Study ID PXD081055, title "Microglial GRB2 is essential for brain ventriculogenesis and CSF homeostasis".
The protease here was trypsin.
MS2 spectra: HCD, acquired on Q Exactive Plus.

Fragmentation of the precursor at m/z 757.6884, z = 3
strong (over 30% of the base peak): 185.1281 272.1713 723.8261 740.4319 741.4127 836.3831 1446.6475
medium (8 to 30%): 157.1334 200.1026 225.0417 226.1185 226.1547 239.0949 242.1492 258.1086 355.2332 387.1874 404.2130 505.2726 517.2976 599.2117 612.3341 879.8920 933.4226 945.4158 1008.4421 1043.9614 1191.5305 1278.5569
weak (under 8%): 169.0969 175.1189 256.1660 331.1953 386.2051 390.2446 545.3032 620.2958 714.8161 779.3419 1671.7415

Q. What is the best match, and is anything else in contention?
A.
1. LAAGAESPQPASGNSPSEDDRSK 0.99

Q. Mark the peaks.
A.
* 157.1334 = a2
* 169.0969 = int. PA
* 185.1281 = b2
* 200.1026 = int. AAG
* 226.1185 = int. PQ
* 256.1660 = b3
* 258.1086 = int. GAE
* 390.2446 = y3
* 505.2726 = y4
* 620.2958 = y5
* 714.8161 = y14-H2O++
* 723.8261 = y14++
* 779.3419 = y15-NH3++
* 836.3831 = y7
* 879.8920 = y17++
* 933.4226 = y8
* 1008.4421 = y20++
* 1043.9614 = y21++
* 1191.5305 = y11
* 1278.5569 = y12
* 1446.6475 = y14
* 1671.7415 = y16

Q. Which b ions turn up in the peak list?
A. b2 and b3.

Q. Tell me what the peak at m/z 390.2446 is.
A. m/z 390.2446 corresponds to y3, i.e. the last 3 residues (RSK), charge 1+.